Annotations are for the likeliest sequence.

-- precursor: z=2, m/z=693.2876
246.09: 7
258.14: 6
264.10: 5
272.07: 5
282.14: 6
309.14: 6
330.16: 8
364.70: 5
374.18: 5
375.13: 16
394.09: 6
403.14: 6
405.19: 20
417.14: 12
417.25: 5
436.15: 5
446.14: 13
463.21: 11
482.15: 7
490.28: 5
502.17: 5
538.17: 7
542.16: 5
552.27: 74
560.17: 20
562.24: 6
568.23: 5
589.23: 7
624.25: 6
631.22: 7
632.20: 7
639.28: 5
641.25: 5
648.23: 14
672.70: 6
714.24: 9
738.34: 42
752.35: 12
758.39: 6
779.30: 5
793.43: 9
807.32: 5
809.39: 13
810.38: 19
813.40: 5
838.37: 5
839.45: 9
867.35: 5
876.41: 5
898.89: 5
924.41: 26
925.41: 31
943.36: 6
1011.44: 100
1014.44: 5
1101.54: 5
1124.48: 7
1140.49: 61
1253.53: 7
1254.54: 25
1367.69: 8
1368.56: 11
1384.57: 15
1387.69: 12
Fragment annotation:
y3 +EEK 405.19
y4 +F 552.27
y5 +W 738.34
y6 +A 809.39
y7 +D 924.41
y8 +S 1011.44
y9 +E 1140.49
y10 +N 1254.54
b2 +MN 246.09
b3 +E 375.13
b6 +SDA 648.23
y2-18 258.14
y9-17^2 562.24
b5-17 560.17
ESDA internal 403.14
Likeliest peptide: MNESDAWFEEK
Conf.: near certain, 99%
Modified residues: none | Monoisotopic mass: 1384.5605 Da | Precursor error: +0.1 ppm | Bond coverage: 8 of 10 | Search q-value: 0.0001 | Protein match: Sorting nexin-2 (SNX2, O60749) | Protein positions: 299-309 | Protein's organism: Homo sapiens | Measured neutral mass: 1384.561 Da

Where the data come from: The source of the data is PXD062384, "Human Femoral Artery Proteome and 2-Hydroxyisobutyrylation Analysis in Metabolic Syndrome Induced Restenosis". Taxonomy: Homo sapiens. Digestion of the proteins employed trypsin. Acquisition instrument: timsTOF Pro. Note that fragments of known charge are reported as if singly charged.